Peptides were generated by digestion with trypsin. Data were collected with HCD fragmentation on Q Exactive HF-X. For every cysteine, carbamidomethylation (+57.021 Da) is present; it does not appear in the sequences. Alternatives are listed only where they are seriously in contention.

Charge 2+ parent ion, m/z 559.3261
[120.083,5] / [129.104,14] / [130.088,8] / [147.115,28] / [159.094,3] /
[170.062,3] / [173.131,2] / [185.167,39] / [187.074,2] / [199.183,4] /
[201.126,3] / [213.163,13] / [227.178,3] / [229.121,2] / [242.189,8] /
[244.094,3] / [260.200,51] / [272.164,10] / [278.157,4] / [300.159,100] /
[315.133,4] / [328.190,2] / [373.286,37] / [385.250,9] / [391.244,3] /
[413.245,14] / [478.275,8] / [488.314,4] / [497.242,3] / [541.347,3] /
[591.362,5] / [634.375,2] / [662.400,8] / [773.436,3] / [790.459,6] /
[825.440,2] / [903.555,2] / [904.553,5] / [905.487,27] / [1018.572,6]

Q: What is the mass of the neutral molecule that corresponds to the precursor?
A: 1116.638 Da, which is the difference m/z − 1.00728 multiplied by 2.

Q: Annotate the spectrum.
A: 147.115 is y1, 278.157 is y2, 391.244 is y3, 478.275 is y4, 591.362 is y5, 662.400 is y6, 790.459 is y7, 905.487 is y8, 1018.572 is y9, 213.163 is b2, 328.190 is b3, 129.104 is y1-18, 130.088 is y1-17, 773.436 is y7-17, 185.167 is a2, 272.164 is internal ALS, 315.133 is internal DQA, 385.250 is internal ALSL

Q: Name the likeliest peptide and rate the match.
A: VLDQALSLMK
Confidence: 99%
Also possible: none close

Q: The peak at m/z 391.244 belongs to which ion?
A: The peak at m/z 391.244 is the ion y3, which here means the last 3 residues (LMK), charge 1+.

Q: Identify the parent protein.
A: PTS sugar transporter subunit IIB (MX635_03815, A0AAW8R6Y7, Carnobacterium divergens), residues 96 to 105 (not unique: other genes encoding it, 1).

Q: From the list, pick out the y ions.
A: y1, y2, y3, y4, y5, y6, y7, y8 and y9.